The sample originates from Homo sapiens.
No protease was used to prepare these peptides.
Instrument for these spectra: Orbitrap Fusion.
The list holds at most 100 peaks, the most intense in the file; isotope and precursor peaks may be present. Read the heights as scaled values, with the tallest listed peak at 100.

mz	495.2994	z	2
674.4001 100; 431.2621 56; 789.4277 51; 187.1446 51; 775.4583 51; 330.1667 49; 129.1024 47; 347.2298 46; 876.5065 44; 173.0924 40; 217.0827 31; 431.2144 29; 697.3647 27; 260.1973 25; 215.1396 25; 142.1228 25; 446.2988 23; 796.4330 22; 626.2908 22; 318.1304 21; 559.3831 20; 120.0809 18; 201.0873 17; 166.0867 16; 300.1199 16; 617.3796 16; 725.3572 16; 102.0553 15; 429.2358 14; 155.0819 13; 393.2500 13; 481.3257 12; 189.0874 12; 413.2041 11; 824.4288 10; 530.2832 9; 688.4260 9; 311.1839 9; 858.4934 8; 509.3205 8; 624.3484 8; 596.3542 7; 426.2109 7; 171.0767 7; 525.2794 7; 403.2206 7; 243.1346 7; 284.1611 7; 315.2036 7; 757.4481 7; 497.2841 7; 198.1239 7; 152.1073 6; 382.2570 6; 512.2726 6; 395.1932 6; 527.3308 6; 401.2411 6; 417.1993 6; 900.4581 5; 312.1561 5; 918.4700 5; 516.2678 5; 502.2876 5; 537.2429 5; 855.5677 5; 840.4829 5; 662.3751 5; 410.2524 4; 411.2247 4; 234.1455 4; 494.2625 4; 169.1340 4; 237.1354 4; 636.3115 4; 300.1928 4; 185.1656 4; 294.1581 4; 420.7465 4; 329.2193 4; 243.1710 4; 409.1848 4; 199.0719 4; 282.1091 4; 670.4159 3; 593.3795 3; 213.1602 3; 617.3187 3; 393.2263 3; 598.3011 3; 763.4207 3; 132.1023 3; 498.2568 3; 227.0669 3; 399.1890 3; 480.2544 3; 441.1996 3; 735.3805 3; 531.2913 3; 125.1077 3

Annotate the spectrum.
132.1023  y1
260.1973  y2
347.2298  y3
446.2988  y4
559.3831  y5
688.4260  y6
775.4583  y7
876.5065  y8
215.1396  b2
431.2144  b4
858.4934  b8
243.1710  y2-NH3
329.2193  y3-H2O
670.4159  y6-H2O
757.4481  y7-H2O
284.1611  b3-H2O
413.2041  b4-H2O
840.4829  b8-H2O
420.7465  b8-H2O++
187.1446  a2
403.2206  a4
300.1199  internal-TSE-H2O
300.1928  internal-LVS
312.1561  internal-SEL-H2O
315.2036  internal-VSK
318.1304  internal-TSE
330.1667  internal-SEL
429.2358  internal-SELV
102.0553  imm. E

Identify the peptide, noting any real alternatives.
ITSELVSKI (very strong, 99%)
Probably mixed in: AEDGPRVVF, 2+, precursor 495.26. Ions: y1 166.0867, b2 201.0873, y5 617.3796, b6 626.2908, y6 674.4001, b7 725.3572, y7 789.4277, b8 824.4288, y8 918.4700